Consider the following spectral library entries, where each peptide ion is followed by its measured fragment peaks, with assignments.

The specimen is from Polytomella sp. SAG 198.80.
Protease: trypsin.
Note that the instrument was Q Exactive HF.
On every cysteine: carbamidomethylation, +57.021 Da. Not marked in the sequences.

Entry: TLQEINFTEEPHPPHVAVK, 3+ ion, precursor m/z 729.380
129.103 29 y1-18
136.076 32
143.118 27
147.113 38 y1
175.119 31
187.144 170 a2
215.139 64 b2
228.134 34 IN internal
235.120 25 PH internal
242.151 25 LQ internal
258.109 64 QE internal
312.177 65
317.219 30 y3
339.168 24
341.218 75
343.198 36 b3
353.182 37 LQE-18 internal
371.193 26 LQE internal
374.122 26
388.220 86
431.238 27 PPHV internal
442.759 27 y8(2+)
445.153 38
454.302 41
459.259 33
472.239 34 b4
503.281 104
546.804 33 y10-18(2+)
548.265 34
553.345 59 y5
560.308 34
573.255 24
587.285 70
594.261 32
601.345 54 PPHVAV internal
615.279 62
621.859 75
641.289 37
650.400 57 y6
652.327 58
657.291 166
665.356 71 PHPPHV internal
665.799 104
670.852 120 y12(2+)
701.349 51
708.858 40
720.840 145
744.888 76
747.452 999 y7
758.416 170
769.395 107
801.411 159 y14(2+)
857.951 69 y15(2+)
882.485 64
884.504 75 y8
893.525 72
953.523 114
956.508 193
960.463 61
974.417 71
978.495 104
981.568 588 y9
1024.540 229
1340.691 373 y12
ID confidence: high, 99%

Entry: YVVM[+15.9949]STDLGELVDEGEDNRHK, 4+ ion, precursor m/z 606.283
129.102 30 y1-18
136.075 48 imm(Y)
187.071 39 GE internal
213.159 38 LV internal
216.097 85
231.116 51
235.143 64 a2
244.092 87
247.110 26 VM[+15.9949] internal
263.138 58 b2
300.153 54 LGE internal
344.198 22 b3-18
362.205 41 b3
375.131 82
406.243 42
428.203 61 y7(2+)
433.138 26
451.147 43 M[+15.9949]STD internal
469.731 49
475.205 73
483.723 47 y8-18(2+)
484.223 56 y8-17(2+)
492.725 144 y8(2+)
509.239 72 b4
541.234 47 y9-18(2+)
541.732 75 y9-17(2+)
550.236 392 y9(2+)
554.316 185 y4
557.769 44
590.764 50 y10-18(2+)
593.308 137
599.772 348 y10(2+)
614.316 133
631.684 40
647.308 54 y11-18(2+)
656.313 319 y11(2+)
663.344 213
665.348 81
669.341 75 y5
671.369 38
712.344 68
720.833 70 y12(2+)
727.300 61
740.342 113 y13-18(2+)
749.349 378 y13(2+)
779.336 54
798.389 63 y6
812.339 283 b7
826.403 158
827.405 330
837.400 83 y7-18
855.405 428 y7
942.410 99
953.380 122
956.458 195
971.362 106
984.433 297 y8
1081.465 91 y9-18
1096.512 112
1099.470 752 y9
1113.536 999
1198.546 175 y10
1202.302 104
1227.613 634
ID confidence: high, 99%